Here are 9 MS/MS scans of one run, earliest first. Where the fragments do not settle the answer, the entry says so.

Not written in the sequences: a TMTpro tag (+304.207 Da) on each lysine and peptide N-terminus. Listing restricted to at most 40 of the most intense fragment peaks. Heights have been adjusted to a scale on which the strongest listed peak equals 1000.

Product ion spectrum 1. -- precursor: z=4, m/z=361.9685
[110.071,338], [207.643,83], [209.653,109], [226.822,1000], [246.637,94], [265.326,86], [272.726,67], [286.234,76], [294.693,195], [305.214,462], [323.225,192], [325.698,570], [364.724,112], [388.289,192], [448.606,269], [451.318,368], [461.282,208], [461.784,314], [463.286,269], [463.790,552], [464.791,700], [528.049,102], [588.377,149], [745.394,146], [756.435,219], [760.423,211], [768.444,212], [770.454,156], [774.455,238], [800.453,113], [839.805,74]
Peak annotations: 451.318 (y1 +K), 588.377 (y2 +H), 294.693 (y2++), 463.286 (b2 +TG), 110.071 (imm H), 305.214 (whole tag)
Likeliest peptide: TGGSIHHK
Match confidence: about even
Competing matches: none
Observed mass: 1443.845 Da

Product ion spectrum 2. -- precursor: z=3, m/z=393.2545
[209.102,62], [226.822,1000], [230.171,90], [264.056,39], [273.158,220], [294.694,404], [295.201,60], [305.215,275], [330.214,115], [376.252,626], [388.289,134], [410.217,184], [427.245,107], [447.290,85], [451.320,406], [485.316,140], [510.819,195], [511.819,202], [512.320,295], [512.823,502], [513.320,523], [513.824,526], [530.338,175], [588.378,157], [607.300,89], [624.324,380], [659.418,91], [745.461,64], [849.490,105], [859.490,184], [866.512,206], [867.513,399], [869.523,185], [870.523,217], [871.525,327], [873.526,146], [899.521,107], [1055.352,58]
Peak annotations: -
Likeliest peptide: none found
Observed mass: 1176.742 Da

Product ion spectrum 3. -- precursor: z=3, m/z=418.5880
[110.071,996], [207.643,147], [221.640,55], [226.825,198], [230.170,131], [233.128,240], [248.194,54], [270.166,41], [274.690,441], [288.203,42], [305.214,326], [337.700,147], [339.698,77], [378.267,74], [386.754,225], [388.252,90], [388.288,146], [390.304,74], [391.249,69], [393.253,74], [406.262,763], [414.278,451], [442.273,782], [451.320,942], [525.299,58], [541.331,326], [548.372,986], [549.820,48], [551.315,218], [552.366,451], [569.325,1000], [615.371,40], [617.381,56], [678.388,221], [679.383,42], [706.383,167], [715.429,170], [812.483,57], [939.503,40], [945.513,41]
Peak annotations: -
Likeliest peptide: no confident match
Observed mass: 1252.742 Da

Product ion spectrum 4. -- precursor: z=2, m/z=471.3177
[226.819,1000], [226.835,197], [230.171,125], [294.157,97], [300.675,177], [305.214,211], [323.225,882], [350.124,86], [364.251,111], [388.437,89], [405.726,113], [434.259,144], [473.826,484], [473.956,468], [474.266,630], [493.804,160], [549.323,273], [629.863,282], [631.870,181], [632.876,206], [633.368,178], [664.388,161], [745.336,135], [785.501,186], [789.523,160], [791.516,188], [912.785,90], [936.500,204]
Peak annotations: -
Likeliest peptide: unassigned
Observed mass: 940.621 Da

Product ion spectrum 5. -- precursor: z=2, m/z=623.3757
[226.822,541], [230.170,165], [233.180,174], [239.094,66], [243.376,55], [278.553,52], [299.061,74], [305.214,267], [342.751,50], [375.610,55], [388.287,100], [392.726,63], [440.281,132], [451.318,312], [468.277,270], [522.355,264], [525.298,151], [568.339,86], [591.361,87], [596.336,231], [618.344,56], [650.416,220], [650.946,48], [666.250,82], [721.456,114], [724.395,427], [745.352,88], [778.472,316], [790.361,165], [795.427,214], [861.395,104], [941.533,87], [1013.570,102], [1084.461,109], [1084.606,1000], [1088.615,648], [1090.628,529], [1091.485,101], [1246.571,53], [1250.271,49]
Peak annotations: -
Likeliest peptide: unassigned
Observed mass: 1244.737 Da

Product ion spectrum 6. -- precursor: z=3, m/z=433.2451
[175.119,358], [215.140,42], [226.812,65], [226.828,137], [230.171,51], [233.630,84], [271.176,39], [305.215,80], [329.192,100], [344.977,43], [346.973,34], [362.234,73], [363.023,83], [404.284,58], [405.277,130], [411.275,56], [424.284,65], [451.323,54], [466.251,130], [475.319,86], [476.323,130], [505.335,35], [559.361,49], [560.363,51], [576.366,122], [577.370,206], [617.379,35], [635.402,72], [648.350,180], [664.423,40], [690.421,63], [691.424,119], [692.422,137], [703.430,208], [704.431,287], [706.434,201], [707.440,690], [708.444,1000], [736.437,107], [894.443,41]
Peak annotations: -
Likeliest peptide: unidentified
Observed mass: 1296.713 Da

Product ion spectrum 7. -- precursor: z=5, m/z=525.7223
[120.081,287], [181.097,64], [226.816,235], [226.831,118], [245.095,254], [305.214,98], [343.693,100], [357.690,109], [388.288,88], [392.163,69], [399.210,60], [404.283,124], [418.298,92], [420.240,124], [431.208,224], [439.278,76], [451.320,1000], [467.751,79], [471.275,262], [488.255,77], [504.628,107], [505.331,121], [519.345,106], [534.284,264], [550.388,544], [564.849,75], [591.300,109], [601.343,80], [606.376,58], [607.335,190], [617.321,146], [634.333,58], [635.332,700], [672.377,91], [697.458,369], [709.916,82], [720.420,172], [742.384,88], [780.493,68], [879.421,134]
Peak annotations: -
Likeliest peptide: none found
Observed mass: 2623.575 Da

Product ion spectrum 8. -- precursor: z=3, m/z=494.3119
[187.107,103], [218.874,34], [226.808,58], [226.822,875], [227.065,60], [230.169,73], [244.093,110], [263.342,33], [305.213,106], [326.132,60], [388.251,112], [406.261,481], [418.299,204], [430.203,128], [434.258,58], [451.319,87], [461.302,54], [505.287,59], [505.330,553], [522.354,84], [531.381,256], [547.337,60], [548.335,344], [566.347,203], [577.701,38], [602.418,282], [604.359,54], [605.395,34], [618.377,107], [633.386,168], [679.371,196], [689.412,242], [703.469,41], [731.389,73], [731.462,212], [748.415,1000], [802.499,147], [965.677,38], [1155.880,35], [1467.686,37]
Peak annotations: -
Likeliest peptide: unassigned
Observed mass: 1479.914 Da

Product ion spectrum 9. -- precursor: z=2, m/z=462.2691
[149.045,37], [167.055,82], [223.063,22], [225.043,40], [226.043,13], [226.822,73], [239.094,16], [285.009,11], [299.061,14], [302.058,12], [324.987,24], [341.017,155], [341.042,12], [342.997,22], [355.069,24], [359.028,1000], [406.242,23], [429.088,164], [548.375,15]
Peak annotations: -
Likeliest peptide: unidentified
Observed mass: 922.524 Da

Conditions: Sample species: Bdellovibrio bacteriovorus HD100. Sample details: strain: HD100 and K-12 MG1655; material: cell pellet; genotype: wild type; medium: Ca/HEPES buffer. Proteolysis was carried out with trypsin. Instrument of acquisition: Orbitrap Fusion Lumos.